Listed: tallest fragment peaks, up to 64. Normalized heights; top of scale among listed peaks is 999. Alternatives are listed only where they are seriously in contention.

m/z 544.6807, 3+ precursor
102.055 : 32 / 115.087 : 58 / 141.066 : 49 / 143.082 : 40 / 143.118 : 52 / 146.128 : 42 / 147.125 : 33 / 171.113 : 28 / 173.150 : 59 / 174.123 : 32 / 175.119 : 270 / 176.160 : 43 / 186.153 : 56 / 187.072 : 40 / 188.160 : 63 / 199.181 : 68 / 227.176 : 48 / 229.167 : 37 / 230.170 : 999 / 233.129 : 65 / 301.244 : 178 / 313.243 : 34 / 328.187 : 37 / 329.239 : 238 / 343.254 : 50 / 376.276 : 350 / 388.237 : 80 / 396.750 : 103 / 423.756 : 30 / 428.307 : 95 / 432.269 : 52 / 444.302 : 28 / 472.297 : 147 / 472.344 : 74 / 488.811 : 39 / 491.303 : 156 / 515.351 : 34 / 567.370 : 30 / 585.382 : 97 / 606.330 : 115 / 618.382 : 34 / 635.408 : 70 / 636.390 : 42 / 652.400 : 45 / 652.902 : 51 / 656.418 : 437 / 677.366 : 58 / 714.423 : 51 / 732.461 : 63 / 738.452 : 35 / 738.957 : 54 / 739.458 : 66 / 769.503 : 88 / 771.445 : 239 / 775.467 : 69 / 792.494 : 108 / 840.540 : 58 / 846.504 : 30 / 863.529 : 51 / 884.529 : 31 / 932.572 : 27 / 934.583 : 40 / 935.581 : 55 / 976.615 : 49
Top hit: [+229.1629]-VVDLLAPYK[+229.1629]R, probability 99%
Modified residues: a TMT 6/10/11-plex tag on the N-terminus and a TMT 6/10/11-plex tag on K9; Chemical formula: C71[13C]8H132N16[15N]2O18; Calculated monoisotopic mass: 1631.0176 Da; Intensity explained: 54%; Cleavages seen: 6 of 9; From protein: ATP synthase subunit beta, chloroplastic (atpB, Q4G3C8); Residues: 138-147; Taxon: Emiliania huxleyi; Stretches of unproven order: D3-L4, P7-K9
Fragment ions: y1+ 175.12 | y4+ 792.49 | y4++ 396.75 | y5+ 863.53 | y5++ 432.27 | y6+ 976.62 | y6++ 488.81 | y9++ 652.40 | b1+ 329.24 | b2+ 428.31 | b4+ 656.42 | b5+ 769.50 | b6+ 840.54 | y2-NH3+ 515.35 | y4-NH3+ 775.47 | y4-NH3++ 388.24 | y5-NH3+ 846.50 | y5-NH3++ 423.76 | a1+ 301.24 | int. VDL 328.19 | int. PYK[+229.1629] 618.38 | intact tag 230.17 | y9++ isotope 652.90

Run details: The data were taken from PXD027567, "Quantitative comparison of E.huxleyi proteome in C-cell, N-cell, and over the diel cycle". Species: Emiliania huxleyi. Digestion of the proteins employed trypsin. Fragmentation: HCD; instrument: Q Exactive HF.